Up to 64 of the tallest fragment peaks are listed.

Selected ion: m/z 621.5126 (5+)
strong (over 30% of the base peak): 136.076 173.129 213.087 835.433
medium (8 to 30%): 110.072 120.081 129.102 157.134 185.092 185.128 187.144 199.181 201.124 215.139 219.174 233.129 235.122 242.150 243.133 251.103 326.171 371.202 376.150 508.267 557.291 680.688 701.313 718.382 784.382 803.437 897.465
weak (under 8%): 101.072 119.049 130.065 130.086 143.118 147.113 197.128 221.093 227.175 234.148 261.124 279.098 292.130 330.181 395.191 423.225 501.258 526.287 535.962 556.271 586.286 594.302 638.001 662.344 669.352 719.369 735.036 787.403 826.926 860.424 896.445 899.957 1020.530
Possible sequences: {"SLPDLPYDYGALEPHINAQIM[+15.9949]QLHHSK": "secure"}
PTMs: oxidation on M21; Formula: C139H211N37O42S; Calculated mass: 3102.5233 Da; Mass error: +1.1 ppm; Share of listed intensity explained: 79%; From protein: Superoxide dismutase [Mn], mitochondrial (SOD2, P04179); Location: 27-53
Interpreted peaks: 101.072 [imm(Q)], 110.072 [imm(H)], 129.102 [y1-H2O], 130.086 [y1-NH3], 136.076 [imm(Y)], 147.113 [y1], 157.134 [internal AL-CO], 173.129 [a2], 185.092 [internal PD-CO], 185.128 [internal AL], 201.124 [b2], 213.087 [internal PD], 215.139 [internal LE-CO], 221.093 [internal YG], 233.129 [internal PY-CO], 234.148 [y2], 235.122 [internal PH], 242.150 [internal QI], 243.133 [internal LE], 251.103 [internal YD-CO], 261.124 [internal PY], 279.098 [internal YD], 292.130 [internal YGA], 326.171 [internal LPD], 371.202 [y3], 376.150 [internal PYD], 395.191 [b4-H2O], 423.225 [internal PDLP], 508.267 [y4], 526.287 [b5], 557.291 [y14³⁺], 586.286 [internal PDLPY], 638.001 [y16³⁺], 680.688 [y18³⁺], 701.313 [internal PDLPYD], 718.382 [y12²⁺], 735.036 [y19³⁺], 803.437 [y14-CH4SO²⁺], 826.926 [y14-NH3²⁺], 835.433 [y14²⁺], 896.445 [y7], 899.957 [y15²⁺], 1020.530 [y18²⁺]

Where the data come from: In terms of species, the sample is from Homo sapiens. Sample conditions: material: formalin-fixed paraffin-embedded tumor tissue; clinical group: diffuse large B-cell lymphoma; mixed: patient tumor and super-SILAC cell line standard; extract: tryptic peptides, strong anion exchange fractionation. The technique used to fragment the peptides was HCD.